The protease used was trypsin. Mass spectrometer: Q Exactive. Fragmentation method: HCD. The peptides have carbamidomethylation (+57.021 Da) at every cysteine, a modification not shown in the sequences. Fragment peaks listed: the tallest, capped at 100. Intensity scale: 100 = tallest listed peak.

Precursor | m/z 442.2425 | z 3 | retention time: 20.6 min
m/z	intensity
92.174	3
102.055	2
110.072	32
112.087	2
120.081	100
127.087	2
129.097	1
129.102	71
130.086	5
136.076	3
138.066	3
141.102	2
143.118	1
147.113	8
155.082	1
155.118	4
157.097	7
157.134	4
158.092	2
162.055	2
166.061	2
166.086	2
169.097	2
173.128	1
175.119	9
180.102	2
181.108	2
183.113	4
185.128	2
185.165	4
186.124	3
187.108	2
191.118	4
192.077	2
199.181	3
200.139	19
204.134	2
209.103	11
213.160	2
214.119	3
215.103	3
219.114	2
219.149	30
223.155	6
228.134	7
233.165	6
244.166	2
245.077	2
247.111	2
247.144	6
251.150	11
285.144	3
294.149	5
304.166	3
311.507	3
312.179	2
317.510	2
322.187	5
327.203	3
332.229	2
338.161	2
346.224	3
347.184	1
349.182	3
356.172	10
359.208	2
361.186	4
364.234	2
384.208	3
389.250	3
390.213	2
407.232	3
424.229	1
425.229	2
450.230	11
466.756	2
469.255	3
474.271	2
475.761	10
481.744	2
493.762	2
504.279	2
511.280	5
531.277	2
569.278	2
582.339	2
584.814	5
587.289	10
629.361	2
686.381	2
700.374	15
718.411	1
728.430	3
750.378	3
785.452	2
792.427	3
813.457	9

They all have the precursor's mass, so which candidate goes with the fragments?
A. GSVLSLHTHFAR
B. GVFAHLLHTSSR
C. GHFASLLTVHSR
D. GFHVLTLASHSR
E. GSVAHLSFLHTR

Answer: B

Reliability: 99%
Labelled peaks:
  120.081 Imm-F
  129.102 a2
  110.072 Imm-H
  219.149 int VF-CO
  700.374 y6
  450.230 y4
  209.103 int AH
  251.150 int HL
  475.761 y8²⁺
  356.172 int FAH
  587.289 y5
  813.457 y7
  175.119 y1
  157.097 b2
  247.144 int VF
  223.155 int HL-CO
  584.814 y10²⁺
  322.187 int AHL
  511.280 y9²⁺
  294.149 y5²⁺
  191.118 int FA-CO
  285.144 y5-H2O²⁺
  349.182 y3
  407.232 y7²⁺
  469.255 int FAHL
  304.166 b3
  569.278 y5-H2O
  466.756 y8-H2O²⁺
  219.114 int FA
  181.108 int AH-CO
  390.213 y10³⁺
  112.087 Imm-R-NH3
  364.234 int HLL
  158.092 y1-NH3